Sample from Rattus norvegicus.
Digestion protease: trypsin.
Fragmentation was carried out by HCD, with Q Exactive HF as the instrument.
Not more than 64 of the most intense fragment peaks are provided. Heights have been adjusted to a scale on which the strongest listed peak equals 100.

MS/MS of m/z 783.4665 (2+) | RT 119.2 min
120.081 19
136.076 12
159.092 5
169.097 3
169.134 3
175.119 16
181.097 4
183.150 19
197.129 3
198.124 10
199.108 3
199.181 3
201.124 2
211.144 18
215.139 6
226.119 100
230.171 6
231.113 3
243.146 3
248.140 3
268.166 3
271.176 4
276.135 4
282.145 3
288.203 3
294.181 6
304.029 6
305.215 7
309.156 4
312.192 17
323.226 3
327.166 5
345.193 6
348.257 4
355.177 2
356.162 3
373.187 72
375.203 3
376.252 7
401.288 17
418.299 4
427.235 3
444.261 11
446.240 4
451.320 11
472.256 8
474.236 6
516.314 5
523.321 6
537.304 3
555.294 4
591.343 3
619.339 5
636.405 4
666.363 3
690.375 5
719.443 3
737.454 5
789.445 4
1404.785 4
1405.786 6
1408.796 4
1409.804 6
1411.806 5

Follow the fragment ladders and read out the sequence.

Taking the precursor at m/z 783.4665 with its charge of 2+, we get a neutral mass of 1564.918 Da.

y ladder (C-terminus first), start = water + proton (19.018):
y1 175.119: +156.101 = R
y2 288.203: +113.084 = L/I
y3 401.288: +113.085 = L/I
y4 516.314: +115.026 = D
End of the y ladder to MH+: 1049.61 = a gap, not read here

b series, N-terminal end first, starting from the mass of a proton (1.007):
b1 376.252: +375.245 = A with the terminal +304.21
b2 523.321: +147.069 = F
b3 636.405: +113.084 = L/I
b4 737.454: +101.049 = T

Across the two ladders, b 737.454 to the complement of y 516.314: 313.17 = a gap, not read here

That gives [TMTpro]-AFLT[gap 313.17]DLLR; these steps do not settle the rest. I and L are not distinguished.

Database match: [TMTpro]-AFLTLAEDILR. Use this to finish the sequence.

- LAE: calculated 313.164, observed 313.17
The peptide's calculated mass is 1564.915 Da.

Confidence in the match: 99%
Peak identities: 175.119 = y1 | 288.203 = y2 | 401.288 = y3 | 516.314 = y4 | 376.252 = b1 | 523.321 = b2 | 636.405 = b3 | 737.454 = b4 | 271.176 = y2-17 | 719.443 = b4-18 | 348.257 = a1 | 120.081 = F immonium | 305.215 = whole tag